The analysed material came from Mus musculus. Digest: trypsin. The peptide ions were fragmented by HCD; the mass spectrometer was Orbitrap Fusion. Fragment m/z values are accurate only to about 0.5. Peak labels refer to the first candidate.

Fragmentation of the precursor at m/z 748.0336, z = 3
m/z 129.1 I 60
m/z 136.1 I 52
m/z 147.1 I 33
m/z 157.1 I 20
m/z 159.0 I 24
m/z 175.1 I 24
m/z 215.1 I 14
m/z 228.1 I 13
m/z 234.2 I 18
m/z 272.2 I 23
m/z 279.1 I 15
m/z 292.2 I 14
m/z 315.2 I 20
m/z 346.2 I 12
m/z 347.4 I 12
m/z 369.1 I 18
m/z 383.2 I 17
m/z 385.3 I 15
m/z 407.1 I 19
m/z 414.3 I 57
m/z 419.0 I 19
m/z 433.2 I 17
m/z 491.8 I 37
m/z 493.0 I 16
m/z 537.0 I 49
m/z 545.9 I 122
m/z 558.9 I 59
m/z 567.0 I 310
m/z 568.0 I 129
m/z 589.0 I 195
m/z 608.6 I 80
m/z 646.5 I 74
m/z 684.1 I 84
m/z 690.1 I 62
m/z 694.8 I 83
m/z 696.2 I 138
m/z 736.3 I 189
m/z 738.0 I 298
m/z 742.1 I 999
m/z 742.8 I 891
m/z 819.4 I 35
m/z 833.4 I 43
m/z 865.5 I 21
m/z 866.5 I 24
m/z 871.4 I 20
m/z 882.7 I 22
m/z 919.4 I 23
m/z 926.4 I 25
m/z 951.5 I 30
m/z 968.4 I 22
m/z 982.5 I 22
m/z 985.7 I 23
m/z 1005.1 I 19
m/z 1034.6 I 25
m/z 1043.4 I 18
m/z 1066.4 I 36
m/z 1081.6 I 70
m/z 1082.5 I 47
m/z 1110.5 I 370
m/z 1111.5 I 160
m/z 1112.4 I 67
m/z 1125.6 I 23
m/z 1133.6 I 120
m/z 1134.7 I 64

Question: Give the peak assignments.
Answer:
m/z 742.1: p-18^3
m/z 589.0: y9^2
m/z 684.1: b17-18^3
m/z 694.8: y11-18^2
m/z 646.5: y10^2
m/z 1066.4: b9
m/z 819.4: b7-17
m/z 951.5: b8
m/z 1034.6: b17^2
m/z 175.1: y1
m/z 272.2: y2
m/z 157.1: y1-18

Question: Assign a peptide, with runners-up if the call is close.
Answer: WSGFTEQDDRRGIHERPR
Confidence: 0.99
Not ruled out: none found

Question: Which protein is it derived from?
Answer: Rho GTPase-activating protein 21 (Arhgap21, Q6DFV3), residues 523 to 540.

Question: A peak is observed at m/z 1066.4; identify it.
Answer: The peak at m/z 1066.4 is the ion b9, which here means the first 9 residues (WSGFTEQDD), charge 1+.